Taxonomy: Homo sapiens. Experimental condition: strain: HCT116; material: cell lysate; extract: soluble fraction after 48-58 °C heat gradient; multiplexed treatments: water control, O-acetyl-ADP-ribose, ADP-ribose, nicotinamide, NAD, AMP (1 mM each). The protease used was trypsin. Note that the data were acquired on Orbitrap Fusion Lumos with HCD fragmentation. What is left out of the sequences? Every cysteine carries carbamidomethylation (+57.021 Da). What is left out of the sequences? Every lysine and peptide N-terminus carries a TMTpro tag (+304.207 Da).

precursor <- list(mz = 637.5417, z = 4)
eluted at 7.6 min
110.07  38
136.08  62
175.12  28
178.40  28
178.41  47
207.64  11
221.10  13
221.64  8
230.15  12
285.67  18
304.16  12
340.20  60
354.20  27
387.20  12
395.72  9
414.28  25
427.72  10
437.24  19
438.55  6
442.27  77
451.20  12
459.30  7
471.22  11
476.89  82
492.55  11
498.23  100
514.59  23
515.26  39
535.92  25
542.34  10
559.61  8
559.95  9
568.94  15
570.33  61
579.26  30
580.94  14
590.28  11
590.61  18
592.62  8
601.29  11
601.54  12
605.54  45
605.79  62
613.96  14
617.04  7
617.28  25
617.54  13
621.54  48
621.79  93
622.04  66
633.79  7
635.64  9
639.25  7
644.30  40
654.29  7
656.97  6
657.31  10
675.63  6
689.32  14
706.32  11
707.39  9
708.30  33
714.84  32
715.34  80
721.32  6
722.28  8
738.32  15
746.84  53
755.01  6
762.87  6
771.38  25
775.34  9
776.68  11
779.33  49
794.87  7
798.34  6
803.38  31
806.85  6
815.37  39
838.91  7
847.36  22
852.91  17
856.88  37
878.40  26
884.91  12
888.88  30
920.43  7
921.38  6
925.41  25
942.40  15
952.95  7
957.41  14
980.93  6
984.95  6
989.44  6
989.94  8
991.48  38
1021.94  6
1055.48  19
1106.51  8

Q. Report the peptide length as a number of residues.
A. A total of 17 residues.

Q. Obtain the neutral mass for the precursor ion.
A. The value is 2546.138 Da, the product of (m/z − 1.00728) and 4.

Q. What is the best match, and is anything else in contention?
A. HQHM(+15.99)HDRDDLYAEQM(+15.99)ER (confident)

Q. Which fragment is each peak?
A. 110.07 -> immonium H | 136.08 -> immonium Y | 175.12 -> y1 | 221.64 -> b1^2 | 285.67 -> b2^2 | 304.16 -> y2 | 354.20 -> b3^2 | 387.20 -> y3-CH4SO | 414.28 -> a1 | 427.72 -> b4^2 | 442.27 -> b1 | 451.20 -> y3 | 498.23 -> b9^3 | 515.26 -> y4-CH4SO | 535.92 -> b10^3 | 542.34 -> a2 | 570.33 -> b2 | 579.26 -> y4 | 590.28 -> b11^3 | 590.61 -> b11^3 iso1 | 613.96 -> b12^3 | 621.54 -> parent-CH4SO^4 | 621.79 -> parent-CH4SO^4 iso1 | 622.04 -> parent-CH4SO^4 iso2 | 644.30 -> y5-CH4SO | 656.97 -> b13^3 | 657.31 -> b13^3 iso1 | 689.32 -> b8^2 | 707.39 -> b3 | 708.30 -> y5 | 715.34 -> y6-CH4SO | 721.32 -> y11^2 | 738.32 -> b9-NH3^2 | 746.84 -> b9^2 | 779.33 -> y6 | 794.87 -> b10-NH3^2 | 803.38 -> b10^2 | 815.37 -> y13-CH4SO^2 | 847.36 -> y13^2 | 878.40 -> y7-CH4SO | 884.91 -> b11^2 | 920.43 -> b12^2 | 942.40 -> y7 | 984.95 -> b13^2 | 991.48 -> b5 | 1055.48 -> y8 | 1106.51 -> b6

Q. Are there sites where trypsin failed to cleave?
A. 1 found, after R7.

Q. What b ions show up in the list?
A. b1, b2, b3, b4, b5, b6, b8, b9, b10, b11, b12 and b13.

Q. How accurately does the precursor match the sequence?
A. With a calculated m/z of 637.5411, the error comes to +1.0 ppm.

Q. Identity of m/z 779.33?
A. What appears at m/z 779.33 is y6, namely the last 6 residues (AEQMER), charge 1+.